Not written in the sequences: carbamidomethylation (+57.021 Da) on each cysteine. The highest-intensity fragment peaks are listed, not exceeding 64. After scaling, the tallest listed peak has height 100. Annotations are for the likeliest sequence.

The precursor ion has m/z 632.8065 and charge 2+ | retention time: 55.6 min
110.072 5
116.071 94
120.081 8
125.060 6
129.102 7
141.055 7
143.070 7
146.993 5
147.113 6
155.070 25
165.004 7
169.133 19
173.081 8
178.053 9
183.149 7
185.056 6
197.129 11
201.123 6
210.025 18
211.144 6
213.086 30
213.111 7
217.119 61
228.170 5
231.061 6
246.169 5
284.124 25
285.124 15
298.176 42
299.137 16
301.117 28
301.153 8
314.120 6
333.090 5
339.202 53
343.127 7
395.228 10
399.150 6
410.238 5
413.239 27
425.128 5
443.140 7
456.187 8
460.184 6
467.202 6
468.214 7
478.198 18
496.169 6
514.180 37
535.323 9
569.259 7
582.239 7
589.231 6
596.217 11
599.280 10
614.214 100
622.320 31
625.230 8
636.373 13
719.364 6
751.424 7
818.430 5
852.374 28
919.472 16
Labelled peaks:
y1 +P 116.071
y2 +T 217.119
y4 +PV 413.239
b2 +DD 231.061
b4 +PD 443.140
b5 +A 514.180
b8 +PLQ 852.374
y3-H2O 298.176
y4-H2O 395.228
y6-H2O 636.373
b4-H2O 425.128
b5-H2O 496.169
int PDA 284.124
int PLQ 339.202
int DPDA 399.150
int APLQ 410.238
int PLQPV 535.323
int PDAPLQ 622.320
Best candidate: DDPDAPLQPVTP, 0.99
Molecular formula: C55H85N13O21; Calculated mass: 1263.5983 Da; Share of listed intensity explained: 47%; Cleavages seen: 6 of 11; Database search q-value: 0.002; Measured neutral mass: 1263.598 Da

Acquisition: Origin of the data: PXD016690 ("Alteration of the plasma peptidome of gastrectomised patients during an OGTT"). Sample: Homo sapiens. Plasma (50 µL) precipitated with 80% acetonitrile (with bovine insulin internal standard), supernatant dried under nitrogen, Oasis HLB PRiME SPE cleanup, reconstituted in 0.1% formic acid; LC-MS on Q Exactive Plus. Sample conditions: material: blood plasma; extract: acetonitrile precipitation and HLB solid-phase extraction (peptides). Prep note: protease digestion skipped.